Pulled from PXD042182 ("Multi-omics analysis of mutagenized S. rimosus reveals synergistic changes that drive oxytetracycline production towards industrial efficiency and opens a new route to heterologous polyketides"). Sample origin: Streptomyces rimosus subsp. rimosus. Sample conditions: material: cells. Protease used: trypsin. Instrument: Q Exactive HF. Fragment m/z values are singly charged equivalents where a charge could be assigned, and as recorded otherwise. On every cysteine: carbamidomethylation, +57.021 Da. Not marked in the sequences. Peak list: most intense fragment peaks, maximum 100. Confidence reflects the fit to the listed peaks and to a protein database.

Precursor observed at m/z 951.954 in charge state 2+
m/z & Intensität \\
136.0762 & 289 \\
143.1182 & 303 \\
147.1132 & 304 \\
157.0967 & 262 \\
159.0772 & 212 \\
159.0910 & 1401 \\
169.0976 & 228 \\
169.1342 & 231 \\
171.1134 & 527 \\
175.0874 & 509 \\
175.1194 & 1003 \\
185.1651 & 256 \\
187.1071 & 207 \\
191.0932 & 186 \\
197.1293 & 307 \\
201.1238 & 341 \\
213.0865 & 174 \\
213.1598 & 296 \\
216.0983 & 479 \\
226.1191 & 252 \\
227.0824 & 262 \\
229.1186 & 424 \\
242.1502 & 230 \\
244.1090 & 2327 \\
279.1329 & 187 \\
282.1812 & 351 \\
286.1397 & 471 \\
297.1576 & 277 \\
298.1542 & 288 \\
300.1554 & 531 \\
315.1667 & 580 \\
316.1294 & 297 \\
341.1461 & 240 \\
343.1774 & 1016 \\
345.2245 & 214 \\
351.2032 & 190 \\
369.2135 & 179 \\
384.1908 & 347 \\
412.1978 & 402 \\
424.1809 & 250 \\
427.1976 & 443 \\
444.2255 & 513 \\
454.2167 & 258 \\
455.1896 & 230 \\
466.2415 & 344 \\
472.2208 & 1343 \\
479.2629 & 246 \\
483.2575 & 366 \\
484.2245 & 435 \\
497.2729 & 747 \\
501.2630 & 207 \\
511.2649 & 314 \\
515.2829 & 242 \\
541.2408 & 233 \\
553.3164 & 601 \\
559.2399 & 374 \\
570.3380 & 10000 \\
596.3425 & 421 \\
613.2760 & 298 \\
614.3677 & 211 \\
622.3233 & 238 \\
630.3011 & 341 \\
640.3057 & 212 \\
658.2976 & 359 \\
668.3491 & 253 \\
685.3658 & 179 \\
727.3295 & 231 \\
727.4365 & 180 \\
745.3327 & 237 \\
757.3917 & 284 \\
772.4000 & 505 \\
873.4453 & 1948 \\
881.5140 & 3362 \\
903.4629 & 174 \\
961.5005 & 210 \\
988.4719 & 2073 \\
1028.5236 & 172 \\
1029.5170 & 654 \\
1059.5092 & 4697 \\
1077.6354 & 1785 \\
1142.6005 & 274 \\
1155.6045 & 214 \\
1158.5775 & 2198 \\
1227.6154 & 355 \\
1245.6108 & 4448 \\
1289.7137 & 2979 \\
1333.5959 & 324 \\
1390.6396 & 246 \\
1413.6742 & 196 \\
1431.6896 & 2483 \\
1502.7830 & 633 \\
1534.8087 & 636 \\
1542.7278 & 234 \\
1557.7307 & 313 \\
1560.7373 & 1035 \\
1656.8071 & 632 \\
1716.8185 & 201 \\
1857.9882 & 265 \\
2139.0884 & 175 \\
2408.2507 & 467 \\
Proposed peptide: WGVEWSVADTSDPQAVR (almost certain, 99%)
Modified residues: none | Calculated mass: 1901.8908 Da | Matched intensity: 61% | Backbone bonds with an ion: 14 of 16 | Protein match: Cystathionine gamma-synthase (metB1, A0ABY3YZB0) | Residues: 123-139 | Species: Streptomyces rimosus | Stretches of unproven order: P13-Q14, A15-V16
Fragment matches: 570.3380: y_5, 1059.5092: y_10, 1245.6108: y_12, 1431.6896: y_13, 244.1090: b_2, 1158.5775: y_11, 988.4719: y_9, 873.4453: y_8, 159.0910: immonium W, 472.2208: b_4, 1560.7373: y_14, 343.1774: b_3, 175.1194: y_1, 553.3164: y_5-NH3, 171.1134: internal VA, 444.2255: a_4, 772.4000: y_7, 286.1397: internal GVE, 229.1186: internal VE, 658.2976: b_5, 201.1238: internal VE-CO, 630.3011: a_5, 143.1182: internal VA-CO, 316.1294: internal EW, 297.1576: internal PQA, 157.0967: internal GV, 226.1191: internal PQ, 341.1461: internal DPQ, 745.3327: b_6, 1542.7278: y_14-H2O, 169.0976: internal SV-H2O, 345.2245: y_3, 187.1071: internal SV, 1716.8185: y_16, 1413.6742: y_13-H2O, 685.3658: y_6, 213.0865: internal DP